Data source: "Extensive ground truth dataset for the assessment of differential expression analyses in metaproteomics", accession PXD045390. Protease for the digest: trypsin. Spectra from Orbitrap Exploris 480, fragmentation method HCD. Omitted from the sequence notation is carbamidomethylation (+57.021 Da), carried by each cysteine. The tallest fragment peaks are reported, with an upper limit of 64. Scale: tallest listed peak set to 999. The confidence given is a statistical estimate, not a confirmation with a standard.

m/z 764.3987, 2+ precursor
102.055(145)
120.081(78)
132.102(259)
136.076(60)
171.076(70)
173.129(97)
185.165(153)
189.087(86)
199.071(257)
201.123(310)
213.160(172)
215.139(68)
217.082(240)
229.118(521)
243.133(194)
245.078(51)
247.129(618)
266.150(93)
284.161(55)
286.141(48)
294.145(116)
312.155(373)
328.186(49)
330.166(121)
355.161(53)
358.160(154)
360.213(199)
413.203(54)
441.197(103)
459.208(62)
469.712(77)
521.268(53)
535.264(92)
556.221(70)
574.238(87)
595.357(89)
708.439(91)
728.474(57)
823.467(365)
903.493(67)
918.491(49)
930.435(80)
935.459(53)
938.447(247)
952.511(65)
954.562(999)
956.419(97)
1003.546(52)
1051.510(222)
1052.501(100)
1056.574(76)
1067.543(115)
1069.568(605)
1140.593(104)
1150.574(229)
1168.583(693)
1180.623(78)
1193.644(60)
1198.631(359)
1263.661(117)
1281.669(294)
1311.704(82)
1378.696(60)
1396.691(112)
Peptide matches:
1. ESLEDPERLVLDL [almost certain]
Modifications: none
Theoretical neutral mass: 1526.7828 Da
Precursor error: +0.0 ppm
Intensity explained: 75%
Backbone bonds with an ion: 9 of 12
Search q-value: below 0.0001
Identified fragments: a1 102.055, y1 132.102, SL-CO internal 173.129, LV-CO internal 185.165, a2 189.087, b2-H2O 199.071, SL internal 201.123, LV internal 213.160, LE-CO internal 215.139, b2 217.082, y2-H2O 229.118, LE internal 243.133, ED internal 245.078, y2 247.129, b3-H2O 312.155, VLD internal 328.186, b3 330.166, LED internal 358.160, y3 360.213, b4-H2O 441.197, b4 459.208, b8-H2O²⁺ 469.712, b9²⁺ 535.264, b5-H2O 556.221, b5 574.238, PERLV internal 595.357, PERLVL internal 708.439, y6 728.474, y8 954.562, b9-H2O 1051.510, a10 1140.593, b10-H2O 1150.574, b10 1168.583, y10-H2O 1180.623, y10 1198.631, b11-H2O 1263.661, b11 1281.669, y11 1311.704, b12-H2O 1378.696, b12 1396.691